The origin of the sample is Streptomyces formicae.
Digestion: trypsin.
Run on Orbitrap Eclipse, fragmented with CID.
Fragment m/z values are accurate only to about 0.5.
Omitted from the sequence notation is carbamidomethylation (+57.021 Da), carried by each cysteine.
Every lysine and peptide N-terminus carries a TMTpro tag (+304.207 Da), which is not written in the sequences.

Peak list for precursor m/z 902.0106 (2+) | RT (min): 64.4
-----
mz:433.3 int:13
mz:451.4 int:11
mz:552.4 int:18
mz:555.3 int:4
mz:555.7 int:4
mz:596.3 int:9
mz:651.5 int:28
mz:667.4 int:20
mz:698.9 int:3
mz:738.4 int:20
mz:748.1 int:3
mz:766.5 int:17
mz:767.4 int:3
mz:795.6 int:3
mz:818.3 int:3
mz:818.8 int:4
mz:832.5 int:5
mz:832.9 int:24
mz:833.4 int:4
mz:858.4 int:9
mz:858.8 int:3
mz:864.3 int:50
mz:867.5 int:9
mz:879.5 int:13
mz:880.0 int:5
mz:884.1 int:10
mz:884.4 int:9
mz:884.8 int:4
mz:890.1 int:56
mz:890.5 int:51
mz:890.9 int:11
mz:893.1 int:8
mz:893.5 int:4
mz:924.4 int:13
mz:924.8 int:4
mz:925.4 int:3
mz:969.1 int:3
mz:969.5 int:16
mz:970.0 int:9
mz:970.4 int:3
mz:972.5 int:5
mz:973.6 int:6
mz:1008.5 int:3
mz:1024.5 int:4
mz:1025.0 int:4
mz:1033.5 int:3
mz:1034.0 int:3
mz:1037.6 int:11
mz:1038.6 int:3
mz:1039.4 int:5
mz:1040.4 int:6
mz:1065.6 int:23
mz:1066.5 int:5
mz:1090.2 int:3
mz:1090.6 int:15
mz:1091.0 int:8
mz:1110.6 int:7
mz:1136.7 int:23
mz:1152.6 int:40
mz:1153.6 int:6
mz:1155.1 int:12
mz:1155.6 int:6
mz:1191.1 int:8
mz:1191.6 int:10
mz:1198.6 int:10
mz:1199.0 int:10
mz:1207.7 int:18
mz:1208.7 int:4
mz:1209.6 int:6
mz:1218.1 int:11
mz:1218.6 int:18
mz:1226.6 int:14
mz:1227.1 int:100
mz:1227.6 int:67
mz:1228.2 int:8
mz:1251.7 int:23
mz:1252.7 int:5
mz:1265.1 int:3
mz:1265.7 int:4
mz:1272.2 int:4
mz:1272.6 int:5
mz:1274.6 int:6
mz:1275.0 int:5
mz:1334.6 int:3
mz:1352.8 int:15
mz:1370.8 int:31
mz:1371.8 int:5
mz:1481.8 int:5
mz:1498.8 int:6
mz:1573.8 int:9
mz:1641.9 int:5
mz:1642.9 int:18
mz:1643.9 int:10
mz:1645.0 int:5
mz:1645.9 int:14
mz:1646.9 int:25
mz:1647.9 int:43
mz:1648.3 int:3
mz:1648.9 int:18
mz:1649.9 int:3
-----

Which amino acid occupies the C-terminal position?
Residue: lysine (K).

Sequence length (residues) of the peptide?
The peptide has 11 residues.

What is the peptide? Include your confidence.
{"QYAAGELDVTK": "confident"}

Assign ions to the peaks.
433.3 b1, 451.4 y1, 552.4 y2, 596.3 b2, 651.5 y3, 667.4 b3, 738.4 b4, 766.5 y4, 767.4 y4+i, 795.6 b5, 879.5 y5, 893.1 precursor-18^2, 924.4 b6, 1008.5 y6, 1037.6 b7, 1038.6 b7+i, 1065.6 y7, 1066.5 y7+i, 1136.7 y8, 1152.6 b8, 1153.6 b8+i, 1207.7 y9, 1208.7 y9+i, 1251.7 b9, 1252.7 b9+i, 1334.6 b10-18, 1352.8 b10 or y10-18, 1370.8 y10, 1371.8 y10+i